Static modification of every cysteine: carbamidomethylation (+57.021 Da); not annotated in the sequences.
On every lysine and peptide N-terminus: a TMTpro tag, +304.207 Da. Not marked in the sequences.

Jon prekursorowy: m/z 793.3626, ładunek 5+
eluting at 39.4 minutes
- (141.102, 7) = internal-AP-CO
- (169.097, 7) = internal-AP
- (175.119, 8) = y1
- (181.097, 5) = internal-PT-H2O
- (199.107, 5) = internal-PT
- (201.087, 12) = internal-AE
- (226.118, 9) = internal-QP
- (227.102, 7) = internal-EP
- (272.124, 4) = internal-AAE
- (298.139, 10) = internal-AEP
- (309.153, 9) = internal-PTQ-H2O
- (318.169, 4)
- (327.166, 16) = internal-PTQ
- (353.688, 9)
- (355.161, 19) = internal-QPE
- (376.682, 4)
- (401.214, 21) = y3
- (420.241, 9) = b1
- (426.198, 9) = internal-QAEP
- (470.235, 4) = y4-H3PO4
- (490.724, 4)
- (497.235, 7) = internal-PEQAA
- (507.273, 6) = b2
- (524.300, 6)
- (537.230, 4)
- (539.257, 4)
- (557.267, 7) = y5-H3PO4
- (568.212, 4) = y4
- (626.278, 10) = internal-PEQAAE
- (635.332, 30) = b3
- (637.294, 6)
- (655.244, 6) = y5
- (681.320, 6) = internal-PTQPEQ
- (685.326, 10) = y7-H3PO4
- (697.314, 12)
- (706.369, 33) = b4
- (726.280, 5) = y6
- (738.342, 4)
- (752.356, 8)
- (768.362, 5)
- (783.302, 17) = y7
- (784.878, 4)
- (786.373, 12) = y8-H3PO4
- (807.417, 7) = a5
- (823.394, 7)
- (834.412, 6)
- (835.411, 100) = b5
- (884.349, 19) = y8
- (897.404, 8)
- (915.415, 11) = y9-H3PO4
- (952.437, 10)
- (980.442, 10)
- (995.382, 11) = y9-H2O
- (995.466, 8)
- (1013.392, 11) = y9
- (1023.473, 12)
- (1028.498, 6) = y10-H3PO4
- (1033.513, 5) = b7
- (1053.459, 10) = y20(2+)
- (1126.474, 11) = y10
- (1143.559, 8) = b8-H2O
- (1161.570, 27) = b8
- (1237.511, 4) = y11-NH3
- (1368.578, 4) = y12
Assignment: DSQAEPTQPEQAAEAPAEGGPQTNQLETGASS(+79.97)PER
Reliability: firm, 98%
Molecular formula: C153[13C]7H254N45[15N]2O68P | Calculated monoisotopic mass: 3961.7775 Da | Share of listed intensity explained: 80% | Backbone bonds with an ion: 18 of 34 | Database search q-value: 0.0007 | Species: Homo sapiens | Order not fixed by the main ion series: P6-T7, P9-A15, P16-T23, N24-Q25, P33-E34

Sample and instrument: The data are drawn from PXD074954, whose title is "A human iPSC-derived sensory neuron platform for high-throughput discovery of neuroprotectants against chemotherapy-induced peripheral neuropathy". Organism: Homo sapiens. Peptides were produced with trypsin as the protease. The instrument was Orbitrap Ascend, and the fragmentation method was HCD.